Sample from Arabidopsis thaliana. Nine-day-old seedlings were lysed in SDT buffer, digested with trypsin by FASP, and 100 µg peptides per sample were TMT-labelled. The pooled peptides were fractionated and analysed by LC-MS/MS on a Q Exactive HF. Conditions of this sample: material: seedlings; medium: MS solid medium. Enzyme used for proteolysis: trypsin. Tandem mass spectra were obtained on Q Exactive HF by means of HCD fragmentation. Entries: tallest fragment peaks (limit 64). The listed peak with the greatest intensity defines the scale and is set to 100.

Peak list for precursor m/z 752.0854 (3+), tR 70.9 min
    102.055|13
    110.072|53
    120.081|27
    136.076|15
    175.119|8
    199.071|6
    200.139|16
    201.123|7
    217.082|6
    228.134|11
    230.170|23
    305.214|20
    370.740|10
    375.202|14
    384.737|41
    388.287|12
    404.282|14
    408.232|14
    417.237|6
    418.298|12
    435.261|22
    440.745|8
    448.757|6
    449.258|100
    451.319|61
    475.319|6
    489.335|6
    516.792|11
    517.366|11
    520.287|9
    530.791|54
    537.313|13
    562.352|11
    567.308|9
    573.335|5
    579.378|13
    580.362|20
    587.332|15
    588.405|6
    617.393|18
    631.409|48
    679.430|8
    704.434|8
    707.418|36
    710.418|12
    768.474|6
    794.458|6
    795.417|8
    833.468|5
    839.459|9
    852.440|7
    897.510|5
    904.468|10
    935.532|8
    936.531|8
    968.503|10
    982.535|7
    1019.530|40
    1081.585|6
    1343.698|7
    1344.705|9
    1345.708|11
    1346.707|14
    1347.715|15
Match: (tmtpro)-VLNHEYLIEEMQK(tmtpro)
ID confidence: very strong
Elemental formula: C89[13C]14H166N20[15N]4O29S; Calculated monoisotopic mass: 2253.2324 Da; Backbone bonds with an ion: 12 of 12; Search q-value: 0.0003; Order not fixed by the main ion series: none
What each peak is: {"451.319": "y1", "579.378": "y2", "710.418": "y3", "839.459": "y4", "968.503": "y5", "1081.585": "y6", "404.282": "b1", "517.366": "b2", "631.409": "b3", "768.474": "b4", "384.737": "b4²⁺", "897.510": "b5", "449.258": "b5²⁺", "530.791": "b6²⁺", "587.332": "b7²⁺", "562.352": "y2-NH3", "440.745": "b5-NH3²⁺", "200.139": "internal-LN-CO", "228.134": "internal-LN", "102.055": "immonium E", "110.072": "immonium H", "136.076": "immonium Y", "305.214": "cleaved tag"}